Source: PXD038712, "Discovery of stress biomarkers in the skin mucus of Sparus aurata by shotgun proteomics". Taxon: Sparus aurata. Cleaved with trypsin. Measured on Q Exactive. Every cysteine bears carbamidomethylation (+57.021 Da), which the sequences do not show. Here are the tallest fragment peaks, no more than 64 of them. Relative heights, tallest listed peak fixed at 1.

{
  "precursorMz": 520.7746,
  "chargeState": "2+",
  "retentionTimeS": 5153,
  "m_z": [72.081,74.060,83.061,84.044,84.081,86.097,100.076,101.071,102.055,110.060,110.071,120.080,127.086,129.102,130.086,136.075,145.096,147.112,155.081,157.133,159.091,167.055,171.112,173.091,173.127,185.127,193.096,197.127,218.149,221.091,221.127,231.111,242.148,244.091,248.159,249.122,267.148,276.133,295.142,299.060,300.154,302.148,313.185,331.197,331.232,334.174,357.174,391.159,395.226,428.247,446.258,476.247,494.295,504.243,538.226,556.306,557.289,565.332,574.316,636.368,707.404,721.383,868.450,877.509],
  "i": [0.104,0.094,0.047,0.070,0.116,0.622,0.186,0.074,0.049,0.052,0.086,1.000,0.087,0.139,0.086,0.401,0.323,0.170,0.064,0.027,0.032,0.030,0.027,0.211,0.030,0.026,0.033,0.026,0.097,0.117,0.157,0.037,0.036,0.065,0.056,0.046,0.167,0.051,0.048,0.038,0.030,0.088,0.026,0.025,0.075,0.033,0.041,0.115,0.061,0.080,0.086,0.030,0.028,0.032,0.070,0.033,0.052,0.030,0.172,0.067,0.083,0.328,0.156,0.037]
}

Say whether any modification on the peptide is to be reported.
Negative.

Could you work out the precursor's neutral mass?
M = (m/z − 1.00728) × 2 = 1039.535 Da.

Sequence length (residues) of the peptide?
A total of 9 residues.

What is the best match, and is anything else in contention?
TAMTIQTFK
How sure: high

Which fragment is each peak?
147.112 is y1 | 395.226 is y3 | 636.368 is y5 | 868.450 is y7 | 173.091 is b2 | 129.102 is y1-18 | 130.086 is y1-17 | 155.081 is b2-18 | 74.060 is a1 | 145.096 is a2 | 276.133 is a3 | 221.127 is int. TF-28 | 231.111 is int. TF-18 | 242.148 is int. IQ | 249.122 is int. TF | 84.044 is immonium Q-17 | 84.081 is immonium K-17 | 86.097 is immonium L/I | 101.071 is immonium Q | 120.080 is immonium F

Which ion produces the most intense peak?
The ion immonium F accounts for m/z 120.080: the immonium ion of phenylalanine.